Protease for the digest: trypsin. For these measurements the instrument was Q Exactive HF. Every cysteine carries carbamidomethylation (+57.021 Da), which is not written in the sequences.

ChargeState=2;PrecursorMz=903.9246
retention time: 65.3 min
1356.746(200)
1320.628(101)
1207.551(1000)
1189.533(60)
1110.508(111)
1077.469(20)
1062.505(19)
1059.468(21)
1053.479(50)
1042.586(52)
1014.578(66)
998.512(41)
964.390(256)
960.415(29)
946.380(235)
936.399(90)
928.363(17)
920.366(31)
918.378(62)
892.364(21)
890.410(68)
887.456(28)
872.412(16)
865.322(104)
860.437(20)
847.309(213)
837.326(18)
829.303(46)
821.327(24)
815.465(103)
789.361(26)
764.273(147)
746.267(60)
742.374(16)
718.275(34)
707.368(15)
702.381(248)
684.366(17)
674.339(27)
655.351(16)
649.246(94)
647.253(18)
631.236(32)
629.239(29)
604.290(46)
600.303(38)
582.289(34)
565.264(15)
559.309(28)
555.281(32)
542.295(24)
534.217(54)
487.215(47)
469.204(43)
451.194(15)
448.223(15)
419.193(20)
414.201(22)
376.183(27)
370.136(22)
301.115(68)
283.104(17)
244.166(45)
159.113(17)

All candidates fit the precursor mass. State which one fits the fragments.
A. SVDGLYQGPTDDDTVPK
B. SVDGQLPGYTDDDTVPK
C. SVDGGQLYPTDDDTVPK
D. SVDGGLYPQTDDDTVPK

Choice B (SVDGQLPGYTDDDTVPK).

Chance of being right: 99%
Fragment annotation:
ion	m/z
a2	159.11
y2	244.17
int(DGQ)	301.12
int(DGQL)	414.20
int(PGYT)	419.19
b5-18	469.20
b5	487.22
int(PGYTD)	534.22
y5	559.31
b6-18	582.29
b6	600.30
int(PGYTDD)	649.25
y6	674.34
y7	789.36
y8-18	872.41
y8	890.41
y9	1053.48
y10	1110.51
y11-18	1189.53
y11	1207.55
y12	1320.63